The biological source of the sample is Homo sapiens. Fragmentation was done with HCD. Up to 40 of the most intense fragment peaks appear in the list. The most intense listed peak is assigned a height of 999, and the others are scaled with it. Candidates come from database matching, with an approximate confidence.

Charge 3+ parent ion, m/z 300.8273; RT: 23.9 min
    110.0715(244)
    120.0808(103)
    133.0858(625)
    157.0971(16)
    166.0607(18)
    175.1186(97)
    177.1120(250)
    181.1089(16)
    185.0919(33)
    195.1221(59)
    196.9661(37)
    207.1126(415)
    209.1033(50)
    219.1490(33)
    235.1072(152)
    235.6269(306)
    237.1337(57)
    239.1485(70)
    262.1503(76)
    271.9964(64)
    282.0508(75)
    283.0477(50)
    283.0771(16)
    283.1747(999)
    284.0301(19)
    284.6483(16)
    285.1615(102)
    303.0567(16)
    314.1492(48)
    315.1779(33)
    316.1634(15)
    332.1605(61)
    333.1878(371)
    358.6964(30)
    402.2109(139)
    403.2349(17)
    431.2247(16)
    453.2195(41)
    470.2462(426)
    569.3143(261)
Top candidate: PSFVHASR
Estimated probability: 0.99
Other candidates: none found
PTMs: none
Formula: C40H61N13O11
Calculated monoisotopic mass: 899.4613 Da
Intensity explained: 57%
Cleavages seen: 7 of 7
Organism: Homo sapiens
Order taken from the database: none
Assignments:
  470.2462 y4
  207.1126 SF-CO internal
  333.1878 y3
  235.6269 y4^2
  569.3143 y5
  110.0715 H immonium
  235.1072 SF internal
  402.2109 y7^2
  120.0808 F immonium
  285.1615 y5^2
  175.1186 y1
  262.1503 y2
  332.1605 b3
  237.1337 VH internal
  209.1033 HA internal
  314.1492 b3-H2O
  453.2195 y4-NH3
  315.1779 y3-H2O
  185.0919 b2
  358.6964 y6^2
  403.2349 a4
  284.6483 b5^2
  431.2247 b4
  157.0971 a2
  181.1089 HA-CO internal
  316.1634 y3-NH3